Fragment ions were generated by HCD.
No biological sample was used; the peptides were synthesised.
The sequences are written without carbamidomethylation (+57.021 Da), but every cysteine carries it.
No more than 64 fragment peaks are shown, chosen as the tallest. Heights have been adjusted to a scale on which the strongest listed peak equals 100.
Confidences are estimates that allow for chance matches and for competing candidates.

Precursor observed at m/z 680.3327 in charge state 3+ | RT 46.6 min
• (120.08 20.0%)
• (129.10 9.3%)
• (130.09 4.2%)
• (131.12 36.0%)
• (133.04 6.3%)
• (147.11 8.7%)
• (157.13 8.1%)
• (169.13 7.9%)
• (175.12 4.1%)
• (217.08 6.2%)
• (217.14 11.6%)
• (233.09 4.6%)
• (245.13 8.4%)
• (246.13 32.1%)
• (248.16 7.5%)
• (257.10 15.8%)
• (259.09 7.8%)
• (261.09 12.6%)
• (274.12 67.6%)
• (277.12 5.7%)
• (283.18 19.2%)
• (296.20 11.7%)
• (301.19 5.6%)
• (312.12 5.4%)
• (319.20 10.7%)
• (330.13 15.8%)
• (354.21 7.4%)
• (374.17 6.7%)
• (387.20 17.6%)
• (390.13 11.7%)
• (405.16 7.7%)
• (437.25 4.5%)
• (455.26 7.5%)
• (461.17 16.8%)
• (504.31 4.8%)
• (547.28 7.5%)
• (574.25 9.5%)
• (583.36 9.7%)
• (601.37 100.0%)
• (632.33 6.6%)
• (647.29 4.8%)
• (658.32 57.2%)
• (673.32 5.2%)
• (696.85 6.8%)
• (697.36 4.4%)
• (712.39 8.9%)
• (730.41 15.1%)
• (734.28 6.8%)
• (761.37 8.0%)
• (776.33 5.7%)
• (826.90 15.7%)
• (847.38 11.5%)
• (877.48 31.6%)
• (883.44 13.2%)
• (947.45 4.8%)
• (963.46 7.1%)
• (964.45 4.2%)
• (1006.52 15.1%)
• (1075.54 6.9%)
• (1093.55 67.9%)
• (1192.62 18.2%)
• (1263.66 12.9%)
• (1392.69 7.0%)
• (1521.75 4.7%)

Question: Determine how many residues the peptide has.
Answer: It contains 18 residues.

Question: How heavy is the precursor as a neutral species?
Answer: Neutral mass: 2037.976 Da; formula: (m/z − 1.00728) × 3.

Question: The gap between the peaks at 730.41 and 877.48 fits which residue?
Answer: The two peaks differ by 147.07; this matches phenylalanine (F), residue mass 147.07.

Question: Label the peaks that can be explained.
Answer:
y1 +K	147.11
y2 +T	248.16
y3 +A	319.20
y5 +GK	504.31
y6 +P	601.37
y6(2+)	301.19
y7 +E	730.41
y8 +F	877.48
y9 +E	1006.52
y10 +S	1093.55
y10(2+)	547.28
y11 +V	1192.62
y12 +A	1263.66
y12(2+)	632.33
y13 +E	1392.69
y13(2+)	696.85
y14 +E	1521.75
y14(2+)	761.37
y15(2+) +M	826.90
y16(2+) +L	883.44
y17(2+) +C	963.46
b2 +LC	274.12
b3 +L	387.20
b5 +ME	647.29
b6 +E	776.33
y1-H2O	129.10
y1-NH3	130.09
y6-H2O	583.36
y7-H2O	712.39
y10-H2O	1075.54
a2	246.13
int SE	217.08
int LM-CO	217.14
int ME-CO	233.09
int LM	245.13
int EE	259.09
int ME	261.09
int EF	277.12
int PGK	283.18
int EEA-H2O	312.12
int EEA	330.13
int PGKA	354.21
int LME	374.17
int MEE	390.13
int CLM	405.16
int PGKAT	455.26
int MEEA	461.17
F immonium	120.08
C(cam) immonium	133.04

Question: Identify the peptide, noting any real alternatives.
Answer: LCLMEEAVSEFEPGKATK [99%]

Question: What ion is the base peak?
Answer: The peak at m/z 601.37 comes from y6, that is, the last 6 residues (PGKATK), charge 1+.